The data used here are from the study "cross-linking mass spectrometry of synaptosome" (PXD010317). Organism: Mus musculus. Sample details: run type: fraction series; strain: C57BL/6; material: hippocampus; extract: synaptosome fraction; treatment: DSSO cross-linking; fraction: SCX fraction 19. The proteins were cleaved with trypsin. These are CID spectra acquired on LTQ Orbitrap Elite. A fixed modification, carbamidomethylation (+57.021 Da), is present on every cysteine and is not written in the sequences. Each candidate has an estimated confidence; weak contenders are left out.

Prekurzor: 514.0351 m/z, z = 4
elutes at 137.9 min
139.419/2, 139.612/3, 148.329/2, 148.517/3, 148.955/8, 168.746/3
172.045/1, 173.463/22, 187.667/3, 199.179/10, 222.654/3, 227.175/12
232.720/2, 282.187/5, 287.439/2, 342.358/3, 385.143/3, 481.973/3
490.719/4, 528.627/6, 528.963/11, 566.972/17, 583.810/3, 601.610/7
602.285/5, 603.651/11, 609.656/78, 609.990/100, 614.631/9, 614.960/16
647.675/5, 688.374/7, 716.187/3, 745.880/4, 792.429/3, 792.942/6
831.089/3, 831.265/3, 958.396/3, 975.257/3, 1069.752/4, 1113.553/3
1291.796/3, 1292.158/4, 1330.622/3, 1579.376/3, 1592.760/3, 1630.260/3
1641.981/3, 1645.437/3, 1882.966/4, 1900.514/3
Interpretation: LLQDPVGVRYFSDFLRK
Probability correct: 0.90
Error: -2.1 ppm
Protein: Regulator of G-protein signaling 12 (Rgs12, Q8CGE9)
Protein's organism: Mus musculus
Observed mass: 2052.111 Da
Order not fixed by the main ion series: P5-S12, F14-K17
Interpreted peaks: 199.179 = a2, 227.175 = b2, 282.187 = y4^2+, 528.627 = y13^3+, 528.963 = y13^3+ 13C, 566.972 = y14^3+, 609.656 = y15^3+, 609.990 = y15^3+ 13C, 688.374 = b12^2+, 745.880 = b13^2+, 792.429 = y13^2+